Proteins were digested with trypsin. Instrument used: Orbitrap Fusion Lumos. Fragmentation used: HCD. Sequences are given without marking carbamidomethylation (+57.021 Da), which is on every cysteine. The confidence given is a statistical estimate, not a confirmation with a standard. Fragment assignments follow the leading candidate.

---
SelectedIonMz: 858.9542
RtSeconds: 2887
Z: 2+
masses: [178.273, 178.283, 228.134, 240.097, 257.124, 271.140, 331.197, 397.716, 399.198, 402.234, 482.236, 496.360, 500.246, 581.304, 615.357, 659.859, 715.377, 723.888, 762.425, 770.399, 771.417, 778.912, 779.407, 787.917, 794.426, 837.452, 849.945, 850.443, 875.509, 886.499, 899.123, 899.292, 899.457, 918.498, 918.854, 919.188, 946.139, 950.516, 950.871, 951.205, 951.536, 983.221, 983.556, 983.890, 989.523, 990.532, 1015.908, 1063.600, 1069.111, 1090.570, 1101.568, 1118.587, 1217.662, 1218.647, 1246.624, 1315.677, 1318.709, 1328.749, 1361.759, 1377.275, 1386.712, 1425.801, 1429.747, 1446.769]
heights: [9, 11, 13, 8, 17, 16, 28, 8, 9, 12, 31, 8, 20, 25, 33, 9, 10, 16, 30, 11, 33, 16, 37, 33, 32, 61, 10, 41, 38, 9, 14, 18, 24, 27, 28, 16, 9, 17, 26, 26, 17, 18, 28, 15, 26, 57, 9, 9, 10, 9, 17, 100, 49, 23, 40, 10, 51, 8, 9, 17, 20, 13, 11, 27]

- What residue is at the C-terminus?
  The residue is lysine (K).

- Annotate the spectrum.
  y(10) (1118.587), y(9) (990.532), y(12) (1318.709), y(11) (1217.662), parent-NH3^2 (850.443), y(8) (875.509), y(14)-NH3^2 (779.407), y(14)^2 (787.917), y(6) (615.357), b(4)-H2O (482.236), y(7) (762.425), y(3) (331.197), y(13) (1446.769), b(5)-H2O (581.304), b(4) (500.246), b(12) (1386.712), y(10)-NH3 (1101.568), int(QQ) (257.124), b(2) (271.140), y(14)-H2O^2 (778.912), y(13)^2 (723.888), int(VQ) (228.134), y(4) (402.234), y(13)-NH3 (1429.747), b(11) (1315.677), parent-H2O^2 (849.945), y(13)-NH3^2 (715.377), y(12)^2 (659.859), b(3) (399.198)

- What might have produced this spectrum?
  [Carbamyl]-VQQTVQDLFGRAPSK [0.85]